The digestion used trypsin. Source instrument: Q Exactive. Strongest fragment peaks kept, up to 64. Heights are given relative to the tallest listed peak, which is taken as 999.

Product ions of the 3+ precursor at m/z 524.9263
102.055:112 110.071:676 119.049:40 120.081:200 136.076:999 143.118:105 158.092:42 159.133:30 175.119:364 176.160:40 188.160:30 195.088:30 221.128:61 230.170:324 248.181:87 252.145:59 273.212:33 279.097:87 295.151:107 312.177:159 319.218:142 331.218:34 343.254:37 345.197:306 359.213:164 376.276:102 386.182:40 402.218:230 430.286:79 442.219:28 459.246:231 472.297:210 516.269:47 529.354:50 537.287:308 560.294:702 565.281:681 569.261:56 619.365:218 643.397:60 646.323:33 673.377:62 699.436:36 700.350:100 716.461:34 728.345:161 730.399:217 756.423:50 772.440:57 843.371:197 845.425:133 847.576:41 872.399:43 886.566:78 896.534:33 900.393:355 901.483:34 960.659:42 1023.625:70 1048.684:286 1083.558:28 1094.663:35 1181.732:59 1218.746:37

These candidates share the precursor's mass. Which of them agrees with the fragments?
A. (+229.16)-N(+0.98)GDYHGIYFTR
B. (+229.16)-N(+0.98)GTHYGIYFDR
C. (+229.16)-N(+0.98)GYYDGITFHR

C.

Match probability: 0.99
Peak assignments: imm(Y) at 136.076; y4 at 560.294; b3 at 565.281; imm(H) at 110.071; y1 at 175.119; b6 at 900.393; cleaved tag at 230.170; a3 at 537.287; b1 at 345.197; y3 at 459.246; b2 at 402.218; y6 at 730.399; imm(F) at 120.081; b5 at 843.371; b4 at 728.345; y2 at 312.177; y7 at 845.425; y2-NH3 at 295.151; a4 at 700.350; int YD at 279.097; y5 at 673.377; a6 at 872.399; y1-NH3 at 158.092; int TFH at 386.182; y3-NH3 at 442.219